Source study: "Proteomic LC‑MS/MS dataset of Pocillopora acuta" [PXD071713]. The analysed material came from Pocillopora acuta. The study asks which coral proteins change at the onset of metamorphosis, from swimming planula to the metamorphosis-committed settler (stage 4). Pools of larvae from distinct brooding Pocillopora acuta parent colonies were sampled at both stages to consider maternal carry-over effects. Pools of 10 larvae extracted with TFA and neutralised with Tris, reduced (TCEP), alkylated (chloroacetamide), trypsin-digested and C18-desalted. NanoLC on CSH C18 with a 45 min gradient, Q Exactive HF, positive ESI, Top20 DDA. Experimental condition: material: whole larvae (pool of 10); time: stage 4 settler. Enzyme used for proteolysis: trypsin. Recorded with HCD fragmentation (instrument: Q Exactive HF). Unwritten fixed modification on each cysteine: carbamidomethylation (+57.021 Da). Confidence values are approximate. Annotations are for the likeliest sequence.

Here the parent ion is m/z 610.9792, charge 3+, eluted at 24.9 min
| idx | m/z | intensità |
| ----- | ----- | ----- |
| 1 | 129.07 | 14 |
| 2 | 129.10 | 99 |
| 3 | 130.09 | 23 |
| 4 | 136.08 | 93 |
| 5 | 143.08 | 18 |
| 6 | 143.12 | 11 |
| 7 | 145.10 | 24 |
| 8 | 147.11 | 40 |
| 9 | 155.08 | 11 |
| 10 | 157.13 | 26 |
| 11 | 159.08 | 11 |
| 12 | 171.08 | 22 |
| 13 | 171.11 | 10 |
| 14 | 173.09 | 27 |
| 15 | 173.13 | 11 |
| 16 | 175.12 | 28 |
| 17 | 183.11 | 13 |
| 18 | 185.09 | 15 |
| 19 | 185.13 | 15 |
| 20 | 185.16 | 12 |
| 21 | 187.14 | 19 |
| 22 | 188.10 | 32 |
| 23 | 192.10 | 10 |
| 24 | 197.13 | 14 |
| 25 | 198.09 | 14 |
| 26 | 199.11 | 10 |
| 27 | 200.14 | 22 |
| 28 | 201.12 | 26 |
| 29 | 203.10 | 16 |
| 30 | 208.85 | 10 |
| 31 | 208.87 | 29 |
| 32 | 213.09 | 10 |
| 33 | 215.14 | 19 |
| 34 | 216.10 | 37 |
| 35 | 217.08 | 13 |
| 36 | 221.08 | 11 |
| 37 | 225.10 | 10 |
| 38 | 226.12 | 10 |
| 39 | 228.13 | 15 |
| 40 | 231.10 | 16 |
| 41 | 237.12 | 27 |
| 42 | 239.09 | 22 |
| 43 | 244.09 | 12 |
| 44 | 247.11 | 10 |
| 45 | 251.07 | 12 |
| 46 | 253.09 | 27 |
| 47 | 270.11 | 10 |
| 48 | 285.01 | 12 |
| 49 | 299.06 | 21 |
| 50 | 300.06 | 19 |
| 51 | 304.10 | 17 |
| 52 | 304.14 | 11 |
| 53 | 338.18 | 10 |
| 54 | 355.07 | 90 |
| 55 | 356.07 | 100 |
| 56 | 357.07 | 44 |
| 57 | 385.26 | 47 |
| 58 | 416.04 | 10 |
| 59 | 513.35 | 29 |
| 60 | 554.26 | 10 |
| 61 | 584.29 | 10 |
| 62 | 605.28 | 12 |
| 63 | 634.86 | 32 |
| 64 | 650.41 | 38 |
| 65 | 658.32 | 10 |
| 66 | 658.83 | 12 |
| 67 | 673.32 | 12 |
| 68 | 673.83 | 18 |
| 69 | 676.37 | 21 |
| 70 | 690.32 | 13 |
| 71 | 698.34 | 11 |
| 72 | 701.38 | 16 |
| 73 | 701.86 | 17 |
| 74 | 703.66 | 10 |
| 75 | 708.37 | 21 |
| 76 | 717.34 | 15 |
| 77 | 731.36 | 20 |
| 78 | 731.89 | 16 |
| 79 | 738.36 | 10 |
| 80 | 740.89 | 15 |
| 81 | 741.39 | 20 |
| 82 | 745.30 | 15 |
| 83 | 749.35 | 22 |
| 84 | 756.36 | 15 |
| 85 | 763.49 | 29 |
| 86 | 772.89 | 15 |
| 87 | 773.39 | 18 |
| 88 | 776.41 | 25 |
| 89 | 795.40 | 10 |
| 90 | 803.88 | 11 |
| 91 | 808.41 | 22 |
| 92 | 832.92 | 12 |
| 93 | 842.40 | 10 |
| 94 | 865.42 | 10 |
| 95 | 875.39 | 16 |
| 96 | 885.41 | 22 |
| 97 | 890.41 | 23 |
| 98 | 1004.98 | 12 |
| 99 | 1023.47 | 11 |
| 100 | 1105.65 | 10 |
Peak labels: y(1) = 175.12, y(3) = 385.26, y(4) = 513.35, y(5) = 650.41, y(6) = 763.49, y(9) = 1105.65, y(10)^2+ = 634.86, y(13)^2+ = 808.41, b(2) = 216.10, y(13)-CH4SO^2+ = 776.41, b(2)-H2O = 198.09, b(3)-NH3 = 270.11, a(2) = 188.10, imm. Y = 136.08
Putative peptide: NTAEM[Oxidation]YDNILHKPLR
Match probability: 99%
Formula: C79H127N23O25S
Matched intensity: 22%
Bonds covered: 8 of 14
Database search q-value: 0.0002
Observed mass: 1829.916 Da